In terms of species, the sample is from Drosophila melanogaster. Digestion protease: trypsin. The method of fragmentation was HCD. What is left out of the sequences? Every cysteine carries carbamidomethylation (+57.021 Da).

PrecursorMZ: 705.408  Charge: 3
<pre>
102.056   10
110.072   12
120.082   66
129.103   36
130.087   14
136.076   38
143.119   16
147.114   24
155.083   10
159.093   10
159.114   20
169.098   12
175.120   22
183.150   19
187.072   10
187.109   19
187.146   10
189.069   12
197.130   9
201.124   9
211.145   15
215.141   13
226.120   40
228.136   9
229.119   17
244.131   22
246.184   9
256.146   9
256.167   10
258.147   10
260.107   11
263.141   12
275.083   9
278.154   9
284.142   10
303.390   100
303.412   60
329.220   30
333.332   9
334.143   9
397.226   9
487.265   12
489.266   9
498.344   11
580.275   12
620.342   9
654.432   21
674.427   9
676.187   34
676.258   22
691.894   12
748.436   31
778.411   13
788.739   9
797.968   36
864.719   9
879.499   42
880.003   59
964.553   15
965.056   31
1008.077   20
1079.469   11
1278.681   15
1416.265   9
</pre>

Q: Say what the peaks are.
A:
175.120  y1
498.344  y4
654.432  y6
691.894  y12^2
748.436  y13^2
797.968  y14^2
879.499  y15^2
964.553  y17^2
1008.077  y18^2
187.109  b2
244.131  b3
169.098  b2-H2O
226.120  b3-H2O
159.114  a2
258.147  internal-SGL
136.076  Y immonium
880.003  y15^2 13C
965.056  y17^2 13C

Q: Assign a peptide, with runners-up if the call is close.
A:
1. VSGLYVIQITDRDGVPLLR (prob. 99%)

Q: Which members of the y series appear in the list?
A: y1, y4, y6, y12, y13, y14, y15, y17 and y18.

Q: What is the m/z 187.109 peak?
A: What appears at m/z 187.109 is b2, namely the first 2 residues (VS), charge 1+.